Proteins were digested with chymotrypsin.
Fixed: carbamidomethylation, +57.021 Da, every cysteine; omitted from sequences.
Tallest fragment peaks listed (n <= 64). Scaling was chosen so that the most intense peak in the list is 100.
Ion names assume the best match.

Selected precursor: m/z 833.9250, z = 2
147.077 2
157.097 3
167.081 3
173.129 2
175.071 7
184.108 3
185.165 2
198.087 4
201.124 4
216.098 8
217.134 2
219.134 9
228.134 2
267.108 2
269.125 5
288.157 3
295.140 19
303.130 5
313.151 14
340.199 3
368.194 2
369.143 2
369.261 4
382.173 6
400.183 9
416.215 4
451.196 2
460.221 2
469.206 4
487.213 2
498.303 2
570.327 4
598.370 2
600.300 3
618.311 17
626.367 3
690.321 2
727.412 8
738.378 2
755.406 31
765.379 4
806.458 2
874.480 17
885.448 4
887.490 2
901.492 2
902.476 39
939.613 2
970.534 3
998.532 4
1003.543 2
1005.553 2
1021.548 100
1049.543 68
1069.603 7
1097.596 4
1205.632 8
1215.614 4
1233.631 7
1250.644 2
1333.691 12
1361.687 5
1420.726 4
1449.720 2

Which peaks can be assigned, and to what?
219.134: y2 | 618.311: y6 | 765.379: y7 | 369.261: b3 | 498.303: b4 | 626.367: b6 | 755.406: b7 | 902.476: b8 | 1049.543: b9 | 1233.631: b11 | 1361.687: b12 | 201.124: y2-18 | 288.157: y3-18 | 416.215: y4-18 | 600.300: y6-18 | 738.378: b7-17 | 885.448: b8-17 | 1215.614: b11-18 | 185.165: a2 | 598.370: a6 | 727.412: a7 | 874.480: a8 | 1021.548: a9 | 1205.632: a11 | 1333.691: a12 | 147.077: int SS-28 | 175.071: int SS | 198.087: int SQ-18 | 216.098: int SQ | 295.140: int PSQ-18 | 303.130: int SQS | 313.151: int PSQ | 400.183: int PSQS | 460.221: int FPSQ | 487.213: int PSQSS

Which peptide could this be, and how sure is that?
IVREGAEFFPSQSSL
Confidence in the match: secure

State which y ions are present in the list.
y2, y6 and y7.